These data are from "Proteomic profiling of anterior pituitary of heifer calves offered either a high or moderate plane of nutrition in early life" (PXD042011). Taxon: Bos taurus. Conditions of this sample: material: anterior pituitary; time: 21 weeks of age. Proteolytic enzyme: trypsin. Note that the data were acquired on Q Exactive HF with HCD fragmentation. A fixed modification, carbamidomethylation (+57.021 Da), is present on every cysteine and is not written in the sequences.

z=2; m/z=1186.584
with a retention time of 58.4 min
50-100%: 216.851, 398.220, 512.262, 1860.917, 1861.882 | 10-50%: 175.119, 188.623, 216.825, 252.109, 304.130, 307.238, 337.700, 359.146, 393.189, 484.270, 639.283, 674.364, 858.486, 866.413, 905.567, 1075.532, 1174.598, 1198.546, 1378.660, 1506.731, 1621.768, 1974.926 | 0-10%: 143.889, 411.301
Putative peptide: FLHNPAADQGFVGCALGSNIQR, probability 90%
Modified residues: only the fixed ones | Elemental formula: C103H158N32O31S | Monoisotopic mass: 2371.1491 Da | Share of listed intensity explained: 64% | Backbone bonds with an ion: 9 of 21 | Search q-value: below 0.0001 | Protein's organism: Bos taurus | Measured neutral mass: 2371.153 Da | Order not shown by the fragments: F1-H3, P5-A7, Q9-F11, G13-C14, A15-L16, G17-Q21
Annotated peaks: 175.119 (y1) | 252.109 (int HN) | 398.220 (b3) | 484.270 (a4) | 512.262 (b4) | 674.364 (y6) | 858.486 (y8) | 866.413 (b8) | 1075.532 (y10) | 1174.598 (y11) | 1198.546 (b11) | 1506.731 (y14) | 1621.768 (y15) | 1860.917 (y18) | 1974.926 (y19)